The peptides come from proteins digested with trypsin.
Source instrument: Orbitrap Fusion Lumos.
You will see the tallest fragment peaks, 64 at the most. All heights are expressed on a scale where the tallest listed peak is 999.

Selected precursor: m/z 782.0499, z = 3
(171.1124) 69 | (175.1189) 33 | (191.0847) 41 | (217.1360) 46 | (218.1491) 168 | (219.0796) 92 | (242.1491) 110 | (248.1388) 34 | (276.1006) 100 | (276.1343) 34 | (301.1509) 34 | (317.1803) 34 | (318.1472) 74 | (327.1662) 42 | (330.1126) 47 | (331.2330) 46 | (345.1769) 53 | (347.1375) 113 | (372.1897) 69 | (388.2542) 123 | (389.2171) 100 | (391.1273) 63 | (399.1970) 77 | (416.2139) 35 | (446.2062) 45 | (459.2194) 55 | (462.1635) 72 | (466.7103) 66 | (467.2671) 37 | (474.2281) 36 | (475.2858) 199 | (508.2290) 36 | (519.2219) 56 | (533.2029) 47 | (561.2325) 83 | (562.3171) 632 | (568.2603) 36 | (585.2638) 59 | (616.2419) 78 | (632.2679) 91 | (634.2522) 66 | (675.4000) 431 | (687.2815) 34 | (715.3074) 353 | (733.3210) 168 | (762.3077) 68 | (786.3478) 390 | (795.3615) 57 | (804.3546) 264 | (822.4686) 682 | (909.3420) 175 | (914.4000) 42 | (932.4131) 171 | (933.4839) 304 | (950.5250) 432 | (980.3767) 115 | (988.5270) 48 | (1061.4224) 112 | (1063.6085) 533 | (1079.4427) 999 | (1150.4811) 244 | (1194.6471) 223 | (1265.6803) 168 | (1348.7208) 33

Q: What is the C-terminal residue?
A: K, lysine.

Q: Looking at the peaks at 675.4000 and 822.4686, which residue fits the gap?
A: A residue mass of 147.0684, that of phenylalanine (F), matches the observed gap of 147.0686.

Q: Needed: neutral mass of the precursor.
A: Take the m/z, subtract 1.00728, multiply what remains by 3, and you get 2343.128 Da.

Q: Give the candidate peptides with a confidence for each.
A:
* VAM[Oxidation]QDATAQM[Oxidation]AMLQFISSGLAK (prob. 99%)

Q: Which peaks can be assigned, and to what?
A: 171.1124 (b2); 191.0847 (internal AM[Oxidation]-CO); 218.1491 (y2); 219.0796 (internal AM[Oxidation]); 242.1491 (internal LQ); 248.1388 (internal QF-CO); 276.1006 (internal M[Oxidation]Q); 276.1343 (internal QF); 301.1509 (internal TAQ); 318.1472 (b3); 331.2330 (y3); 345.1769 (internal ISSG); 347.1375 (internal AM[Oxidation]Q); 388.2542 (y4); 389.2171 (internal LQF); 391.1273 (internal M[Oxidation]QD); 446.2062 (b4); 462.1635 (internal AM[Oxidation]QD); 475.2858 (y5); 561.2325 (b5); 562.3171 (y6); 632.2679 (b6); 675.4000 (y7); 715.3074 (b7-H2O); 733.3210 (b7); 786.3478 (b8-H2O); 804.3546 (b8); 822.4686 (y8); 914.4000 (b9-H2O); 932.4131 (b9); 950.5250 (y9); 1063.6085 (y10); 1079.4427 (b10); 1150.4811 (b11); 1194.6471 (y11); 1265.6803 (y12); 1348.7208 (y13-CH4SO)

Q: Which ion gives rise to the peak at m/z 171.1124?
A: For m/z 171.1124, the assignment is b2: the first 2 residues (VA), charge 1+.

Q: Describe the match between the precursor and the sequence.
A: Expected m/z 782.0497; deviation +0.3 ppm.

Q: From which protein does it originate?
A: Aconitase/3-isopropylmalate dehydratase large subunit alpha/beta/alpha domain-containing protein (g.37027, A0A1B6EQJ4, Cuerna arida), residues 84 to 105.